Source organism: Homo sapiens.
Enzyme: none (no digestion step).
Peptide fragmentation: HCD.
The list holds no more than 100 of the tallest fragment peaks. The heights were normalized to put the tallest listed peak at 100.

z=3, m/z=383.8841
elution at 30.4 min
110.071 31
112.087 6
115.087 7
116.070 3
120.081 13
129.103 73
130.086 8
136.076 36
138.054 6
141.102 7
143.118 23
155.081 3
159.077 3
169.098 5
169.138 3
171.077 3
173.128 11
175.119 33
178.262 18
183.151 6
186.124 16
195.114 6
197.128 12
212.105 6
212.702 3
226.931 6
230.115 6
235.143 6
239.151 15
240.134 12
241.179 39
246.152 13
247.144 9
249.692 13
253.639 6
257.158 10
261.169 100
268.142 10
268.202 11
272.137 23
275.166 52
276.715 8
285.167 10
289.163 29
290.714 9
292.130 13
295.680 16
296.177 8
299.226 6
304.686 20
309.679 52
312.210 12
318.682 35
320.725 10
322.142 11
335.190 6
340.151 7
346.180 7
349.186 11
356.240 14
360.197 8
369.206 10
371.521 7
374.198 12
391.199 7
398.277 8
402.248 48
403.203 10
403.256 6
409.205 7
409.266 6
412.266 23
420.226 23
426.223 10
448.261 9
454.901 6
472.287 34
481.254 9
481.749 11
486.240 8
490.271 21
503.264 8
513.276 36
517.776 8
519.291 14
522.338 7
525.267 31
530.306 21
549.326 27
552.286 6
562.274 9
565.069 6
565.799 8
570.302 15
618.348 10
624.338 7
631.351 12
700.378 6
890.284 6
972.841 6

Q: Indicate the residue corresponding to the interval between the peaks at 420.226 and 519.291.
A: The step is 99.065; valine (V) has residue mass 99.068 and matches it.

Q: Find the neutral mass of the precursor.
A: (m/z − 1.00728) × 3 = 1148.630 Da.

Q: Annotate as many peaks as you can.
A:
402.248 → y3
136.076 → imm(Y)
513.276 → y4-NH3
175.119 → y1
289.163 → y2
420.226 → b3
272.137 → y2-NH3
530.306 → y4
239.151 → b2-H2O
519.291 → b4
120.081 → b2-H2O^2+
631.351 → y5
240.134 → b2-NH3
403.203 → b3-NH3
257.158 → b2
391.199 → int QYV
112.087 → imm(R-NH3)

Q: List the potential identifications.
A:
- KQYVTQINR: 99%

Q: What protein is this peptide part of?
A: Phosphatidylinositol 3,4,5-trisphosphate-dependent Rac exchanger 1 protein (PREX1, Q8TCU6), residues 1094 to 1102.

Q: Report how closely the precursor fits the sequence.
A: Theoretical m/z 383.8840; mass error +0.2 ppm.